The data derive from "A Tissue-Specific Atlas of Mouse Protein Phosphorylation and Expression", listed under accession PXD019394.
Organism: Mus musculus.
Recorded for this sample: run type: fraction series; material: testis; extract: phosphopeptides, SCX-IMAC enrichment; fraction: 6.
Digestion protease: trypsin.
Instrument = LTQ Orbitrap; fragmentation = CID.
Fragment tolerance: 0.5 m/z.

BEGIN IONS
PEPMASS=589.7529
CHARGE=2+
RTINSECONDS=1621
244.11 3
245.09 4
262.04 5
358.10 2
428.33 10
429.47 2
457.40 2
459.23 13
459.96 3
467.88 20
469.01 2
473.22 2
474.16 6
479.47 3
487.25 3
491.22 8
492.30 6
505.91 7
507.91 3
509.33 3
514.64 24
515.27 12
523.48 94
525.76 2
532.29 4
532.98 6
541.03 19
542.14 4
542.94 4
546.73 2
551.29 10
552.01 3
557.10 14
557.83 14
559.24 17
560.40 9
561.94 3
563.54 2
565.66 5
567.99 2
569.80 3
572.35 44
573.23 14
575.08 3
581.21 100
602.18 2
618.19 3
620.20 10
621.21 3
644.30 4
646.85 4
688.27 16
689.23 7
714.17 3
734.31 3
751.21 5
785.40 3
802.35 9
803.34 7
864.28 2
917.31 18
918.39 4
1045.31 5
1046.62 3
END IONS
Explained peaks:
* 244.11 = y2-H2O
* 245.09 = y2-NH3
* 262.04 = y2
* 428.33 = b4
* 429.47 = b4 M+1
* 459.23 = b8 2+
* 473.22 = y4-H2O
* 474.16 = y4-NH3
* 491.22 = y4
* 523.48 = b9 2+
* 559.24 = b5
* 581.21 = parent-H2O 2+
* 602.18 = y5-H2O
* 620.20 = y5
* 621.21 = y5 M+1
* 688.27 = b6
* 689.23 = b6 M+1
* 734.31 = y6-NH3
* 751.21 = y6
* 785.40 = b7-NH3
* 802.35 = b7
* 864.28 = y7
* 917.31 = b8
* 918.39 = b8 M+1
Putative peptide: KGELMENDQD - near certain
Modifications: none
Molecular formula: C46H75N13O21S
Calculated monoisotopic mass: 1177.4921 Da
Precursor error: -0.7 ppm
Bond coverage: 7 of 9
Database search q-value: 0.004
Source protein: Probable ATP-dependent RNA helicase DDX46 (Ddx46, Q569Z5)
Residues: 281-290
Organism: Mus musculus
Neutral mass: 1177.491 Da
Specificity: one end was not made by the enzyme
Residues whose order the peaks leave open: K1-E3